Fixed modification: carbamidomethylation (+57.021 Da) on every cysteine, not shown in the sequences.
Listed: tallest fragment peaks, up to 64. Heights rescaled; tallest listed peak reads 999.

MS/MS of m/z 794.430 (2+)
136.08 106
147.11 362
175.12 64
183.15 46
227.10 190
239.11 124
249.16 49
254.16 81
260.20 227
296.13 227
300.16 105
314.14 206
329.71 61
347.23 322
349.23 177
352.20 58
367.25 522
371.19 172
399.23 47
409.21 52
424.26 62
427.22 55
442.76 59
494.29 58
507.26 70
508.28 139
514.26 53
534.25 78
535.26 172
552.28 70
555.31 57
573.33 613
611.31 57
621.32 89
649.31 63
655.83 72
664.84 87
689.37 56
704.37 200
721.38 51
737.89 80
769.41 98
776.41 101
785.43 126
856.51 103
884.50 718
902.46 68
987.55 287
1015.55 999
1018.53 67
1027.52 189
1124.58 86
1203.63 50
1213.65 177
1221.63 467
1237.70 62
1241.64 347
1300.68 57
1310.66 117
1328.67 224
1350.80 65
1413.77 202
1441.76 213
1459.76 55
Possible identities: {"LPRPPPPEMPESLK": 0.99}
Elemental formula: C72H118N18O20S | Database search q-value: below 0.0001 | Protein match: Solute carrier family 25 member 3 (SLC25A3, Q00325) | Residues: 342-355
Assigned peaks:
- b9, 1015.55
- b8, 884.50
- y5, 573.33
- b3, 367.25
- y11, 1221.63
- y1, 147.11
- b11, 1241.64
- y3, 347.23
- a9, 987.55
- internal PES-H2O, 296.13
- y2, 260.20
- b12, 1328.67
- b13, 1441.76
- internal PES, 314.14
- y6, 704.37
- internal PE, 227.10
- y9, 1027.52
- b3-H2O, 349.23
- b9^2, 508.28
- prec-H2O^2, 785.43
- b12-H2O, 1310.66
- b11^2, 621.32
- b12^2, 664.84
- y10, 1124.58
- internal PR, 254.16
- y13^2, 737.89
- b12-H2O^2, 655.83
- b8^2, 442.76
- a12, 1300.68
- y11^2, 611.31
- y5-H2O, 555.31
- y12^2, 689.37
- y9^2, 514.26
- b13^2, 721.38
- a2, 183.15

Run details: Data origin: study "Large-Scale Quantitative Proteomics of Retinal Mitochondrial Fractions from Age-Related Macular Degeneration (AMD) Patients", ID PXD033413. Sample source (organism): Homo sapiens. Conditions of this sample: material: retinal pigment epithelium, organelle-enriched fraction; clinical group: early AMD (Minnesota Grading System stage 2). Proteolytic enzyme: trypsin. Acquisition was done on Orbitrap Fusion Lumos.